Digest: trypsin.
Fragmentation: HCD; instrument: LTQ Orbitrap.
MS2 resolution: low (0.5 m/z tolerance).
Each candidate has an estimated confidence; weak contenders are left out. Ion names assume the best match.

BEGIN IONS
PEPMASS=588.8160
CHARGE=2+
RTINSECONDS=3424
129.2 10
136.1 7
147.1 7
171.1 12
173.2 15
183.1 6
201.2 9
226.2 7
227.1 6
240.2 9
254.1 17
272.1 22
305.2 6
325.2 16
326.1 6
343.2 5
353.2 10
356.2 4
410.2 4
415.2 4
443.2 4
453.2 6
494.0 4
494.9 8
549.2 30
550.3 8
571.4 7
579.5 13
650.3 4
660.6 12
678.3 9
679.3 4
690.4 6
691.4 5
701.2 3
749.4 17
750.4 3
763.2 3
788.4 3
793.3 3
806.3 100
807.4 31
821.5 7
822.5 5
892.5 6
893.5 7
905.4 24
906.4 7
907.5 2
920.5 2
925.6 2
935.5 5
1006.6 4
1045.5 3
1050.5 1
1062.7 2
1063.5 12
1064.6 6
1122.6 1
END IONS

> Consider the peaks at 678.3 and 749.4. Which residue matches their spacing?
Subtraction gives 71.1, which matches the residue mass of alanine (A) (71.0).

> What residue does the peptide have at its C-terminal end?
Lysine [K].

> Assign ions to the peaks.
y1 (147.1) | y3 (305.2) | y5 (549.2) | y6 (678.3) | y7 (749.4) | y8 (806.3) | y9 (905.4) | y9^2 (453.2) | y10 (1006.6) | y11 (1063.5) | b2 (171.1) | b3 (272.1) | y1-H2O (129.2) | y2-NH3 (201.2) | y8-H2O (788.4) | y10-H2O^2 (494.9) | y11-H2O (1045.5) | b3-H2O (254.1) | b4-H2O (353.2) | b5-H2O (410.2) | a4 (343.2) | y5 M+1 (550.3) | y6 M+1 (679.3) | y7 M+1 (750.4) | y8 M+1 (807.4) | y9 M+1 (906.4) | y11 M+1 (1064.6)

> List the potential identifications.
{"LGTVGAEPFSAK": 0.99}

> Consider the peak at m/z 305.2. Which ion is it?
m/z 305.2 is identified as y3, representing the last 3 residues (SAK), charge 1+.

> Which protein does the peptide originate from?
FRAS1-related extracellular matrix protein 2a isoform X1 (frem2a, A0ACD6B5C5), residues 2458 to 2469.